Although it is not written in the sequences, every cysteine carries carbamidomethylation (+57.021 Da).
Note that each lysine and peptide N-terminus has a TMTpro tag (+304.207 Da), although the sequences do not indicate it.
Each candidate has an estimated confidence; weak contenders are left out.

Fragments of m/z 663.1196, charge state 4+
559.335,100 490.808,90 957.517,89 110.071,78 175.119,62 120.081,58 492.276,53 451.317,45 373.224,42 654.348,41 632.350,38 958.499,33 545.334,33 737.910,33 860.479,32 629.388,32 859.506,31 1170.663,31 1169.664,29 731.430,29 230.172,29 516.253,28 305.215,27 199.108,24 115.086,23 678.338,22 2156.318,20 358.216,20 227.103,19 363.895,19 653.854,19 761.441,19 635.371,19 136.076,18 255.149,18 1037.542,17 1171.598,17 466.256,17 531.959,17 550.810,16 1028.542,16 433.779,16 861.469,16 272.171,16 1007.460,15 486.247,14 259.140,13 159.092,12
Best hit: EKNHIEDFAPEVAWVTR 0.90
Mods: only the fixed ones | Precursor error: +10.7 ppm | Share of listed intensity explained: 55% | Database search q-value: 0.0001
Assignments: 175.119 [y1], 632.350 [y5], 731.430 [y6], 860.479 [y7], 957.517 [y8], 1028.542 [y9], 433.779 [b2++], 490.808 [b3++], 559.335 [b4++], 373.224 [b4+++], 737.910 [b7++], 492.276 [b7+++], 259.140 [y2-NH3], 199.108 [int PE-CO], 227.103 [int PE], 110.071 [immonium H], 120.081 [immonium F], 159.092 [immonium W], 305.215 [intact tag]

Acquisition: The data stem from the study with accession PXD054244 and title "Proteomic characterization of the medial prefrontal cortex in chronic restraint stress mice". Taxonomy: Mus musculus. Medial prefrontal cortex lysed in SDS buffer with protease inhibitors, reduced with DTT, alkylated with iodoacetamide, acetone precipitated, digested, TMT labelled; LC-MS/MS on Orbitrap Fusion Lumos. Conditions of this sample: material: medial prefrontal cortex. The digestion used trypsin. Tandem mass spectra were obtained on Orbitrap Fusion Lumos.